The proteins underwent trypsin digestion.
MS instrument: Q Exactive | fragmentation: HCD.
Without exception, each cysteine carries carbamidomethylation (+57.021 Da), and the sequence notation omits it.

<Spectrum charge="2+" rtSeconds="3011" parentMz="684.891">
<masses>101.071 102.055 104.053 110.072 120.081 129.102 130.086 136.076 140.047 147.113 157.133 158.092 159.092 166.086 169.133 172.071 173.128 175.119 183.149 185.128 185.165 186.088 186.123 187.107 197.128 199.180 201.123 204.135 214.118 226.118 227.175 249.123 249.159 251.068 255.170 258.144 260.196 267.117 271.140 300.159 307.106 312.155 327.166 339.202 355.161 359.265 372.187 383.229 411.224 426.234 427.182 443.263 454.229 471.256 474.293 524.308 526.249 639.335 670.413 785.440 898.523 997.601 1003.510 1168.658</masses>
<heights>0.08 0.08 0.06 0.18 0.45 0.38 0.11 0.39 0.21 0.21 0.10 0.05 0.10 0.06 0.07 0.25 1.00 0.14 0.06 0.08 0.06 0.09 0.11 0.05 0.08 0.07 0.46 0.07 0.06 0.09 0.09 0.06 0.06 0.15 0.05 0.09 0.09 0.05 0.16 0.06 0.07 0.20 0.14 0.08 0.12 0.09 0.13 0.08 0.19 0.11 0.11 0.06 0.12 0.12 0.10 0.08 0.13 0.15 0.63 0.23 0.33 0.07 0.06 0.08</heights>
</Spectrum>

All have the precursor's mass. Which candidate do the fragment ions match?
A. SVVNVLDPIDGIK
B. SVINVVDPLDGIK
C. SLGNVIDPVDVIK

Answer C: SLGNVIDPVDVIK. The number of matched b and y ions is 3 for A, 3 for B and 13 for C.

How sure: 99%
Ions assigned:
129.102 y1-H2O
130.086 y1-NH3
147.113 y1
169.133 int PV-CO
172.071 int GN
173.128 a2
186.123 int NV-CO
197.128 int PV
201.123 b2
214.118 int NV
258.144 b3
260.196 y2
271.140 int GNV
312.155 int DPV
355.161 b4-NH3
359.265 y3
372.187 b4
411.224 int PVDV
427.182 int DPVD
443.263 a5
454.229 b5-NH3
471.256 b5
474.293 y4
524.308 int PVDVI
670.413 y6
785.440 y7
898.523 y8
997.601 y9
1168.658 y11